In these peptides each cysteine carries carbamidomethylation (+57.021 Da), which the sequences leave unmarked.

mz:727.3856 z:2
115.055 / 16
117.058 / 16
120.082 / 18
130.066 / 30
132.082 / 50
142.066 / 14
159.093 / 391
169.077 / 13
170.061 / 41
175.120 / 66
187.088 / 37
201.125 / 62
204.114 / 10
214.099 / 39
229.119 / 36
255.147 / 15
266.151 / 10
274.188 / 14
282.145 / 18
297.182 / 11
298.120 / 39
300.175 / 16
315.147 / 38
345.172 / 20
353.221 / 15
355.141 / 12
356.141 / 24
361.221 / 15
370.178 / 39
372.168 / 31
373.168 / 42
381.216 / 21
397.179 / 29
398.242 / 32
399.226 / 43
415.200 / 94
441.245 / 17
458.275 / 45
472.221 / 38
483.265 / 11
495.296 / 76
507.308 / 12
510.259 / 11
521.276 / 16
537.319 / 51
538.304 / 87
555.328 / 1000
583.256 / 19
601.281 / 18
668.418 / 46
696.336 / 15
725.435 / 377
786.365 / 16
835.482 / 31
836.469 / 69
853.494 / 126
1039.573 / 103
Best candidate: DLWWQGIPPSVR, 99%
Modifications: none; Molecular formula: C69H100N18O17; Error: +3.6 ppm; Protein match: TBC1 domain family member 14 (TBC1D14, Q9P2M4); Organism: Homo sapiens
Labelled peaks: 159.09 (immonium W), 175.12 (y1), 201.13 (a2), 229.12 (b2), 274.19 (y2), 282.15 (internal PPS), 300.18 (internal LW), 315.15 (internal WQ), 345.17 (internal WW-CO), 361.22 (y3), 372.17 (internal WQG), 373.17 (internal WW), 381.22 (internal PPSV), 415.20 (b3), 441.25 (y4-NH3), 458.28 (y4), 537.32 (y5-H2O), 538.30 (y5-NH3), 555.33 (y5), 601.28 (b4), 668.42 (y6), 725.44 (y7), 786.37 (b6), 835.48 (y8-H2O), 836.47 (y8-NH3), 853.49 (y8), 1039.57 (y9)

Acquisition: Material from Homo sapiens was analysed. Proteins were digested with trypsin. Fragmentation mode: HCD.